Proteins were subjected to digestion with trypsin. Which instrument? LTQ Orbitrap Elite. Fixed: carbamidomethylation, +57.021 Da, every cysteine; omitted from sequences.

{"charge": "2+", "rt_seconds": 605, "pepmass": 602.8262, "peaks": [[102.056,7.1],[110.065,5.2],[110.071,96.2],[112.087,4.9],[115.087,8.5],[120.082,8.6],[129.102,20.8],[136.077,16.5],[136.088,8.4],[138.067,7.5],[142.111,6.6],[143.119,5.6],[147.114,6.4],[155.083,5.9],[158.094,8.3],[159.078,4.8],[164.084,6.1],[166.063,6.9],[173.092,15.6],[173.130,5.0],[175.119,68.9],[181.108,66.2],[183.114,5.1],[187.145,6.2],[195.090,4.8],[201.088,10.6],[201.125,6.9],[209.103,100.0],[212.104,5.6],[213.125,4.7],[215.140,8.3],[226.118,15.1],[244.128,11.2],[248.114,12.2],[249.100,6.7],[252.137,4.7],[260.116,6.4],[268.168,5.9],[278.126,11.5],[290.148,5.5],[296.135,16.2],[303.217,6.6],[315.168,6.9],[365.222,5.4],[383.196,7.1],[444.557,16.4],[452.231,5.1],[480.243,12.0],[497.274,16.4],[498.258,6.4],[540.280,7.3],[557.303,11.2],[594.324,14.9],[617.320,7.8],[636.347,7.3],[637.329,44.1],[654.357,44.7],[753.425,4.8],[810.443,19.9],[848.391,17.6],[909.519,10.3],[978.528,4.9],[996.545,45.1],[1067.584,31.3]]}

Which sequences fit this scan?
* HASVGVPPGLDR [99%]

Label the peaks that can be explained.
b2+: 209.103
immonium H: 110.071
y1+: 175.119
a2+: 181.108
y10+: 996.545
y6+: 654.357
y6-NH3+: 637.329
y11+: 1067.584
y8+: 810.443
b3+: 296.135
int. SVG-H2O: 226.118
int. PPGLD: 480.243
b3-H2O+: 278.126
y5+: 557.303
int. SVG: 244.128
y9+: 909.519
y1-NH3+: 158.094
y5-NH3+: 540.280
y6-H2O+: 636.347
int. PGLD: 383.196
int. ASVG: 315.168
int. PGL: 268.168
y2+: 290.148
y10-H2O+: 978.528
immonium R-NH3: 112.087
y7+: 753.425
int. PPG: 252.137

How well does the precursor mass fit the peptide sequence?
Calculation gives m/z 602.8253, hence an error of +1.5 ppm.

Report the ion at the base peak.
The signal at m/z 209.103 is annotated b2+: the first 2 residues (HA), charge 1+.

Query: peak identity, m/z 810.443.
For m/z 810.443, the assignment is y8+: the last 8 residues (GVPPGLDR), charge 1+.